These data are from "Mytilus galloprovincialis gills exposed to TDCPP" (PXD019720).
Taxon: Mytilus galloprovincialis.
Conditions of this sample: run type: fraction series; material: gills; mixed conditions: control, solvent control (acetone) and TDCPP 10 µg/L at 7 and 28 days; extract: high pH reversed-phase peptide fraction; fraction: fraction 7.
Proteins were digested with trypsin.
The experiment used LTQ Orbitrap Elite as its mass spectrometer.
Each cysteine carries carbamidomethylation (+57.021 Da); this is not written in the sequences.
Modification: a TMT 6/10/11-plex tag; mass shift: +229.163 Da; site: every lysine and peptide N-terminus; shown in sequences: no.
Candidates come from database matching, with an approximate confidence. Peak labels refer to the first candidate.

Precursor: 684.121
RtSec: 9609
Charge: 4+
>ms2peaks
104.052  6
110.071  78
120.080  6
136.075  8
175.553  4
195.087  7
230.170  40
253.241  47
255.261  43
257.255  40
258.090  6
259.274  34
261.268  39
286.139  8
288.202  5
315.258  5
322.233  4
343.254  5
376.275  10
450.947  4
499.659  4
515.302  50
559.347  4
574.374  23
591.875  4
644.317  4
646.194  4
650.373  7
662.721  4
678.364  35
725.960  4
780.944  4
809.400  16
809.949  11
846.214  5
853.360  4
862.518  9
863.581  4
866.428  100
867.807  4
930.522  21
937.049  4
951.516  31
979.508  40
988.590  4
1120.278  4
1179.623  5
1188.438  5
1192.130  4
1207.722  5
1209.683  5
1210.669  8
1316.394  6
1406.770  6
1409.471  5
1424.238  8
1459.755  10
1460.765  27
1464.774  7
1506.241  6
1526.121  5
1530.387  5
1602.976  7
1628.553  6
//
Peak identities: 104.052 (imm. M) | 110.071 (imm. H) | 120.080 (imm. F) | 136.075 (imm. Y) | 195.087 (int(HG)) | 230.170 (intact tag) | 258.090 (int(PC)) | 286.139 (int(GID)) | 315.258 (a1) | 343.254 (b1) | 376.275 (y1) | 515.302 (b3) | 574.374 (y3) | 650.373 (a4) | 678.364 (b4) | 780.944 (y11++) | 809.400 (b5) | 866.428 (b6) | 930.522 (y6) | 951.516 (a7) | 979.508 (b7)
First choice: IGDYMGLHGIDFVRPCVPTK
How sure: 99%
Other possibilities: -
Mods: only the fixed ones | Molecular formula: C118[13C]8H199N29[15N]2O32S2 | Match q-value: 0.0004 | Source protein: thioredoxin-disulfide reductase (NADPH) (MGAL_10B081828, A0A8B6BUY9) | Residues: 336-355 | Protein's organism: Mytilus galloprovincialis | Order not shown by the fragments: G2-D3, H8-G9, I10-R14, P15-V17, P18-T19